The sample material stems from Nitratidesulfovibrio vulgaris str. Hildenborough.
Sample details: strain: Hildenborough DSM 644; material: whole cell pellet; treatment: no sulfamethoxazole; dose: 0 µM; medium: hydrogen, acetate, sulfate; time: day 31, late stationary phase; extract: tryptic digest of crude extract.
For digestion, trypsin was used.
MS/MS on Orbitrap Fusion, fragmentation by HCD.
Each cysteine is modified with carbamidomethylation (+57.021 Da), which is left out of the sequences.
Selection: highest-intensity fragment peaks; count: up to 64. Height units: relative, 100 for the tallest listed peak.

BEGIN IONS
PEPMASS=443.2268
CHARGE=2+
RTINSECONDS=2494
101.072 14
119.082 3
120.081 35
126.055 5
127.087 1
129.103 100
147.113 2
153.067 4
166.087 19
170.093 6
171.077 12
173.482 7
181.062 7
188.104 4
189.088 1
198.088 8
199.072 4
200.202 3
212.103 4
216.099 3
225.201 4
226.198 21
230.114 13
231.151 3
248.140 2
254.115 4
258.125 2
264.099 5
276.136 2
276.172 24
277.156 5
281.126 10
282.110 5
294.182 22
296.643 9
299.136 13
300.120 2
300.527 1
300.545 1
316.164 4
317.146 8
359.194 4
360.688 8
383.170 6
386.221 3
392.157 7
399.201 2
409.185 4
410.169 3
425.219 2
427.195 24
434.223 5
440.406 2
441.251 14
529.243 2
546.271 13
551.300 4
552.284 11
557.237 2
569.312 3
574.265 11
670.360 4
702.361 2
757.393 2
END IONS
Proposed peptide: QSTQFKF
Probability correct: 99%
Modifications: none
Bonds covered: 6 of 6
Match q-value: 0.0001
Annotation: 101.07 is a1, 120.08 is immonium F, 166.09 is y1, 171.08 is internal-ST-H2O, 188.10 is a2, 189.09 is internal-ST, 198.09 is b2-H2O, 199.07 is b2-NH3, 212.10 is internal-TQ-H2O, 216.10 is b2, 230.11 is internal-TQ, 248.14 is internal-QF-CO, 276.14 is internal-QF, 276.17 is y2-H2O, 277.16 is y2-NH3, 294.18 is y2, 299.14 is b3-H2O, 300.12 is b3-NH3, 317.15 is b3, 360.69 is b6^2+, 427.20 is b4-H2O, 434.22 is precursor-H2O^2+, 441.25 is y3, 551.30 is y4-H2O, 552.28 is y4-NH3, 569.31 is y4, 574.27 is b5-H2O, 670.36 is y5, 702.36 is b6-H2O, 757.39 is y6